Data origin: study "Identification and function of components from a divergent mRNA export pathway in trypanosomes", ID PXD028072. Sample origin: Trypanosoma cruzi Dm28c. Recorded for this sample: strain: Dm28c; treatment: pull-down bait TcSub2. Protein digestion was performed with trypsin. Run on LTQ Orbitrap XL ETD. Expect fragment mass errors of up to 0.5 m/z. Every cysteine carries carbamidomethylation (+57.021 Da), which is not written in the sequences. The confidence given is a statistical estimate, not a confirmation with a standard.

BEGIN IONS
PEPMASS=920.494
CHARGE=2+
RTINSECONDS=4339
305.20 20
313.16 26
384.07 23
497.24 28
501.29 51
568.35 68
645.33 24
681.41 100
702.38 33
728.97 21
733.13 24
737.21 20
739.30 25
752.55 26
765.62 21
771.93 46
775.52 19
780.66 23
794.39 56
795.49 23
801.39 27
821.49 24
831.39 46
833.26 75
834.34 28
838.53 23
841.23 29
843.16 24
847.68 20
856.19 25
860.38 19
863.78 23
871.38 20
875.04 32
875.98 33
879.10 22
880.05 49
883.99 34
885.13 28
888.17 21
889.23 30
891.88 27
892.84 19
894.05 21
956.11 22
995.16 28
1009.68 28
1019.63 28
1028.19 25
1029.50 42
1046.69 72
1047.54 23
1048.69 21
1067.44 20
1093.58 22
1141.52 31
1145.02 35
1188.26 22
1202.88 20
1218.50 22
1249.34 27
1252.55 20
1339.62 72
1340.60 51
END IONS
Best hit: [Formyl]-NAVALAILQSENSPVSAK
ID confidence: strong
Formula: C79H134N22O28 | Theoretical neutral mass: 1838.9738 Da | Matched intensity: 40% | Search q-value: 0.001 | Neutral mass: 1838.973 Da | Order not shown by the fragments: N1-V3, Q9-S10, P14-V15, S16-K18
Assignments: 305.20 (y3) | 313.16 (b3) | 384.07 (b4) | 497.24 (b5) | 501.29 (y5) | 568.35 (b6) | 681.41 (b7) | 702.38 (y7) | 728.97 (y14^2) | 794.39 (b8) | 795.49 (b8+i) | 831.39 (y8) | 1009.68 (b10) | 1029.50 (y10-NH3) | 1046.69 (y10) | 1047.54 (y10+i) | 1252.55 (b12) | 1339.62 (b13) | 1340.60 (b13+i)